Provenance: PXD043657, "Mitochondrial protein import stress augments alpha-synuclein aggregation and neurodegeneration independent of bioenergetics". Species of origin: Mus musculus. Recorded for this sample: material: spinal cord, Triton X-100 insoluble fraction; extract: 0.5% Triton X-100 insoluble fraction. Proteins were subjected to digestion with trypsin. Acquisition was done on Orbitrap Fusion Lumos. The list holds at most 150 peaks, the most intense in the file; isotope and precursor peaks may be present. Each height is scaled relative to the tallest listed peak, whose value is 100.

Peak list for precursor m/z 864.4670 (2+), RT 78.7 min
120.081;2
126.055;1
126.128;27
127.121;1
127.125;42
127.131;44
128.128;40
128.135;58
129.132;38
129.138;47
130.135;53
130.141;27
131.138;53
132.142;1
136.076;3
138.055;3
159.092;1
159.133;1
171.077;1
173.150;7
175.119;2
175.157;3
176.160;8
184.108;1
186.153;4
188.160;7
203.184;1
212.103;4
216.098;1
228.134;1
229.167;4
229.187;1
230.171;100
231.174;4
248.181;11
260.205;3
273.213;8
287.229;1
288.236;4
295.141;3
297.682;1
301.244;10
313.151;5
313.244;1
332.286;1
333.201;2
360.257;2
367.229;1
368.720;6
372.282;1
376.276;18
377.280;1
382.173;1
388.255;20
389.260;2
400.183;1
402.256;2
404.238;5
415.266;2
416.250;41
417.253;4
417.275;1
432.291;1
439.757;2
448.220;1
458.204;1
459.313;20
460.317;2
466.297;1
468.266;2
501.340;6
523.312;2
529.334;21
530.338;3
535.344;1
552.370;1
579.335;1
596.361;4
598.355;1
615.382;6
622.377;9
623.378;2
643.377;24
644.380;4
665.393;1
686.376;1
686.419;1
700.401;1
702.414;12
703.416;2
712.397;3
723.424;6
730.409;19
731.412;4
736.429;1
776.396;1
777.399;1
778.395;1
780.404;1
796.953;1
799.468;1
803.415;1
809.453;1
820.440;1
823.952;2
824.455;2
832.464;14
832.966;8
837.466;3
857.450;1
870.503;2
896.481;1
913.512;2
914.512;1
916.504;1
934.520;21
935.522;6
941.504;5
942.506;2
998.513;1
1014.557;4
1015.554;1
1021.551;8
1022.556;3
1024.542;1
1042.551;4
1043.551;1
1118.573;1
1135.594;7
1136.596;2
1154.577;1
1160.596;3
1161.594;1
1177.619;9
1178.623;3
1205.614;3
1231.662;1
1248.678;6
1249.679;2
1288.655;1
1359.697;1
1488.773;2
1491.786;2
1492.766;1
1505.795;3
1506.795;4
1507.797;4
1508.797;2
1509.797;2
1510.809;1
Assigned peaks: 376.276 = y1+, 523.312 = y2+, 686.376 = y3+, 998.513 = y6+, 416.250 = b1+, 529.334 = b2+, 643.377 = b3+, 730.409 = b4+, 941.504 = b6+, 1042.551 = b7+, 1205.614 = b8+, 459.313 = y2-CH4SO+, 622.377 = y3-CH4SO+, 723.424 = y4-CH4SO+, 837.466 = y5-CH4SO+, 934.520 = y6-CH4SO+, 1021.551 = y7-CH4SO+, 1135.594 = y8-CH4SO+, 1248.678 = y9-CH4SO+, 712.397 = b4-H2O+, 809.453 = b5-H2O+, 1024.542 = b7-H2O+, 1288.655 = b9-CH4SO+, 388.255 = a1+, 501.340 = a2+, 615.382 = a3+, 702.414 = a4+, 913.512 = a6+, 1014.557 = a7+, 1177.619 = a8+, 832.464 = prec-CH4SO++, 295.141 = internal PNT-H2O, 313.151 = internal PNT, 400.183 = internal SPNT, 136.076 = imm(Y), 159.092 = imm(W), 230.171 = whole tag, 126.128 = tag reporter, 127.121 = tag reporter, 127.125 = tag reporter, 127.131 = tag reporter, 128.128 = tag reporter, 128.135 = tag reporter, 129.132 = tag reporter, 129.138 = tag reporter, 130.135 = tag reporter, 130.141 = tag reporter, 131.138 = tag reporter, 132.142 = tag reporter iso1, 231.174 = whole tag iso1, 377.280 = y1+ iso1, 389.260 = a1+ iso1, 417.253 = b1+ iso1, 460.317 = y2-CH4SO+ iso1, 530.338 = b2+ iso1, 623.378 = y3-CH4SO+ iso1, 644.380 = b3+ iso1, 703.416 = a4+ iso1, 731.412 = b4+ iso1, 832.966 = prec-CH4SO++ iso1, 914.512 = a6+ iso1, 935.522 = y6-CH4SO+ iso1, 942.506 = b6+ iso1, 1015.554 = a7+ iso1, 1022.556 = y7-CH4SO+ iso1, 1043.551 = b7+ iso1, 1136.596 = y8-CH4SO+ iso1, 1178.623 = a8+ iso1, 1249.679 = y9-CH4SO+ iso1
Proposed peptides: {"[TMT6plex]-WLNSPNTYM[Oxidation]K[TMT6plex]": 0.99}
Molecular formula: C73[13C]8H124N16[15N]2O21S
Monoisotopic mass: 1726.9118 Da
Precursor error: +4.4 ppm
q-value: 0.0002
Measured neutral mass: 1726.919 Da
Order not fixed by the main ion series: P5-N6